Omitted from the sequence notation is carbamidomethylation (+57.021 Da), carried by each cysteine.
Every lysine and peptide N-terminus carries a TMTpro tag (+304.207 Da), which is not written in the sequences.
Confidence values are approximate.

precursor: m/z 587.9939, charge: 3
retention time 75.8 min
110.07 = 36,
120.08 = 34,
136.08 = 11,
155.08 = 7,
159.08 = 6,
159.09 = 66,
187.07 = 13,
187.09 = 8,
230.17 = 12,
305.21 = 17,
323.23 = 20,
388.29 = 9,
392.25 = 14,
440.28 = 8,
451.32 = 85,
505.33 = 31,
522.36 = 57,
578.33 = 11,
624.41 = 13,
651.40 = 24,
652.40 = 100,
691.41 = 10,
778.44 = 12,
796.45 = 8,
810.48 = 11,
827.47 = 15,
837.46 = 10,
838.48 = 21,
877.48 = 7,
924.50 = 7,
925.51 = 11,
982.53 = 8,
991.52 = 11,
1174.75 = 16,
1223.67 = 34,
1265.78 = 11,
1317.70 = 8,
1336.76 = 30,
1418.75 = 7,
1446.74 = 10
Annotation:
| m/z | ion |
|---|---|
| 652.40 | b3 |
| 451.32 | y1 |
| 159.09 | imm(W) |
| 522.36 | y2 |
| 120.08 | imm(F) |
| 505.33 | b2 |
| 651.40 | y3 |
| 838.48 | b4 |
| 305.21 | cleaved tag |
| 392.25 | b1 |
| 624.41 | a3 |
| 187.07 | int. GE |
| 925.51 | b5 |
| 810.48 | a4 |
| 837.46 | y5 |
| 982.53 | b6 |
| 924.50 | y6 |
| 159.08 | int. GE-CO |
Assignment: SLFWSGEEAK (confidence 0.99)
Modified residues: only the fixed ones
Formula: C69[13C]14H126N14[15N]4O23
Calculated monoisotopic mass: 1760.9594 Da
Mass error: +0.2 ppm
Backbone bonds with an ion: 9 of 9
Order not shown by the fragments: none

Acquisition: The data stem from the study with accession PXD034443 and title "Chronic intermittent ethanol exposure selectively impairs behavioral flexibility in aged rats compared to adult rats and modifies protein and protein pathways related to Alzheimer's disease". Sample origin: Rattus norvegicus. Sample conditions: material: hippocampus; time: young adult (8 weeks old at start); tmt mix: ethanol gavage and water gavage rats; fraction: 10. Proteins were proteolysed with trypsin. Mass spectrometer: Q Exactive HF.